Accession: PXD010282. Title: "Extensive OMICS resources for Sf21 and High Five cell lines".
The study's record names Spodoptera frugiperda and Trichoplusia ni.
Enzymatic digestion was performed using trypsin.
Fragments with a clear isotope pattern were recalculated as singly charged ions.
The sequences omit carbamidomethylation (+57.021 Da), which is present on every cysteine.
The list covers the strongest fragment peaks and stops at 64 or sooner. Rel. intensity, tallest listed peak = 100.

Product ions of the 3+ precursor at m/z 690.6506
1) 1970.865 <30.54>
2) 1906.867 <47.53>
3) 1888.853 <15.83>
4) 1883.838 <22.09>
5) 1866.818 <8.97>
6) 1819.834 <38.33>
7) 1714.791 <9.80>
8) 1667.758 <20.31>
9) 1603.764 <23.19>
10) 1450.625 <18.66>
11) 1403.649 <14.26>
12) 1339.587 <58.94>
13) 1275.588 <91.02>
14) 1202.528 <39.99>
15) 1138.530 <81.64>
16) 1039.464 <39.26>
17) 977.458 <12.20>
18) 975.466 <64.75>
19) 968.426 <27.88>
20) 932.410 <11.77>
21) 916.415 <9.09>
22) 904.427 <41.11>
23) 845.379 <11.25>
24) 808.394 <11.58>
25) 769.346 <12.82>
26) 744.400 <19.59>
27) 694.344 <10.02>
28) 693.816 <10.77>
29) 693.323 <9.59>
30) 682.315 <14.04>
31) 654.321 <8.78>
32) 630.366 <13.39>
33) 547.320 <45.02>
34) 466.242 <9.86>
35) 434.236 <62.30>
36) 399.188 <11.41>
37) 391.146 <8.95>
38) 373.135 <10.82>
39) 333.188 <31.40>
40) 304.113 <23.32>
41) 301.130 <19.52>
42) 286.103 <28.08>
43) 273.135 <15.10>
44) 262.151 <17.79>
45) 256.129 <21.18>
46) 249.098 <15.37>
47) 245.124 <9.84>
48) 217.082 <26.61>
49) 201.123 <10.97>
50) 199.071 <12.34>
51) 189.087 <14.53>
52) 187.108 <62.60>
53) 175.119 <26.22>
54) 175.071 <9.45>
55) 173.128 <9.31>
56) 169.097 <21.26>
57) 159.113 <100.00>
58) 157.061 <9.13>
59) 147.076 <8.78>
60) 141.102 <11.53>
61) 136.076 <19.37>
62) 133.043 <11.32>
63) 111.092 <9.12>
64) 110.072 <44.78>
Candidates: {"VSSESLQHYACNM[+15.9949]LTASR": "confident"}
Mods: oxidation on M13; Monoisotopic mass: 2068.9306 Da; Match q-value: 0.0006; Precursor neutral mass: 2068.930 Da; Order not fixed by the main ion series: S3-E4, S5-Q7, N12-M13
What each peak is:
110.072: H immonium
133.043: C(cam) immonium
136.076: Y immonium
147.076: int(SS-CO)
157.061: int(SS-H2O)
159.113: a2
169.097: b2-H2O
173.128: int(SL-CO)
175.071: int(SS)
175.119: y1
187.108: b2
189.087: int(SE-CO)
199.071: int(SE-H2O)
201.123: int(SL)
217.082: int(SE)
245.124: y2-NH3
256.129: b3-H2O
262.151: y2
273.135: int(HY-CO)
286.103: int(SSE-H2O)
301.130: int(HY)
304.113: int(SSE)
333.188: y3
391.146: int(SSES)
434.236: y4
466.242: int(SLQH)
547.320: y5
744.400: y7-CH4SO
808.394: y7
904.427: y8-CH4SO
968.426: y8
975.466: y9-CH4SO
1039.464: y9
1138.530: y10-CH4SO
1202.528: y10
1275.588: y11-CH4SO
1339.587: y11
1403.649: y12-CH4SO
1450.625: y12-NH3
1603.764: y14-CH4SO
1667.758: y14
1819.834: y16-CH4SO
1866.818: y16-NH3
1883.838: y16
1906.867: y17-CH4SO
1970.865: y17